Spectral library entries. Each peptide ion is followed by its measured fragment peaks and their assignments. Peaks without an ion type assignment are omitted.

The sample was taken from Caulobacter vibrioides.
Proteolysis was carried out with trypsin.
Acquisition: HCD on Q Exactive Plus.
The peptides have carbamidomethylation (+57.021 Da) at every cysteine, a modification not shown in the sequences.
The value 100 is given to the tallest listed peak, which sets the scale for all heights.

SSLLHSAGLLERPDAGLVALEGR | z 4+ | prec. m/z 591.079
171.112/14 [internal-GL]  175.119/19 [y1]  185.129/12 [internal-AL]  232.140/35 [y2]  237.639/4 [y4++]
270.145/12 [b3-H2O]  270.181/4 [internal-GLV]  288.154/7 [b3]  361.182/44 [y3]  474.267/55 [y4]
538.297/13 [b5]  545.304/100 [y5]  625.331/11 [b6]  644.376/27 [y6]  691.875/4 [y13++]
696.367/5 [b7]  738.889/11 [b14++]  739.393/14 [b14++ iso1]  748.419/5 [y14++]  802.923/79 [b16++]
859.461/47 [b17++]  908.999/6 [b18++]  912.501/4 [y18++]
Match probability: 0.99